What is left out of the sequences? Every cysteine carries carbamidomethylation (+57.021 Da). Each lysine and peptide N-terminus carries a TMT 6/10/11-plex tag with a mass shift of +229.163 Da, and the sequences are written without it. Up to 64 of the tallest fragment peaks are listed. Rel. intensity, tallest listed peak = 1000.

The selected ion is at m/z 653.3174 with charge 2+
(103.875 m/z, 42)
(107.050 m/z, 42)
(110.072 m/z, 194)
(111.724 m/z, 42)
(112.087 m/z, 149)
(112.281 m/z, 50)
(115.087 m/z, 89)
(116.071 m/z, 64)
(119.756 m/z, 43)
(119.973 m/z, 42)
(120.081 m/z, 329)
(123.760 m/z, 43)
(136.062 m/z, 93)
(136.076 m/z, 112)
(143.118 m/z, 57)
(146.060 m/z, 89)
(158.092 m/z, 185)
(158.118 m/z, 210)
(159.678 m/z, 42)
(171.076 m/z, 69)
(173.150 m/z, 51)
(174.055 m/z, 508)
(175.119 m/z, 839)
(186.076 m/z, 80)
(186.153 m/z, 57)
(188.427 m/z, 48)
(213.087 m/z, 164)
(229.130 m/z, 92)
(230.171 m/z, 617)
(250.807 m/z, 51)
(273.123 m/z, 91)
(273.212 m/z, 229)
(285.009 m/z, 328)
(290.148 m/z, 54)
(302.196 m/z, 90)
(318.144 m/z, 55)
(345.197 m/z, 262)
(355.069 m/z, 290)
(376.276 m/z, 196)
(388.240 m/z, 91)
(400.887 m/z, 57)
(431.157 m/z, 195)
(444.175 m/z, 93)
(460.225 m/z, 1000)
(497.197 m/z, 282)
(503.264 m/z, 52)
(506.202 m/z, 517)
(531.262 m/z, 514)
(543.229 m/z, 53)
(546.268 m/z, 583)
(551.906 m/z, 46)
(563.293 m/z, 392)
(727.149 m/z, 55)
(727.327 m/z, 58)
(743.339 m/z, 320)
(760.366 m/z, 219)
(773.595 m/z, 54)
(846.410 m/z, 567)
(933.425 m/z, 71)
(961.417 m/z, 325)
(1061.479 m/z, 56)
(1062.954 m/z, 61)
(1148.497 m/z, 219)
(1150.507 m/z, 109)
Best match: DDAPDW[+31.9898]VAR
Assignment confidence: fairly confident
PTMs: dioxidation on W6
Elemental formula: C53[13C]4H85N14[15N]O20
Monoisotopic mass: 1304.6200 Da
Intensity explained: 53%
Protein's organism: Mus musculus
Explained peaks: immonium R-17 (112.087) | y1-17 (158.092) | y1 (175.119) | int. PD (213.087) | y2-17 (229.130) | intact tag (230.171) | int. W[+31.9898]V-28 (290.148) | int. W[+31.9898]V (318.144) | b1 (345.197) | int. PDW[+31.9898] (431.157) | b2 (460.225) | a3 (503.264) | b3 (531.262) | y4-17 (546.268) | y4 (563.293) | b5 (743.339) | y7 (846.410) | b6 (961.417)

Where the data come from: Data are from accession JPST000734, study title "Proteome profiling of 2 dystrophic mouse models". organism=Mus musculus. Conditions of this sample: strain: C57BL/6 background; material: tibialis anterior muscle; health: mixed: healthy and Duchenne muscular dystrophy models; multiplexed genotypes: wild type, mdx, mdx52 (3 mice each); fraction: IEF fraction 06. Protease used: trypsin. The fragmentation method was HCD, and the measurements were made on Q Exactive.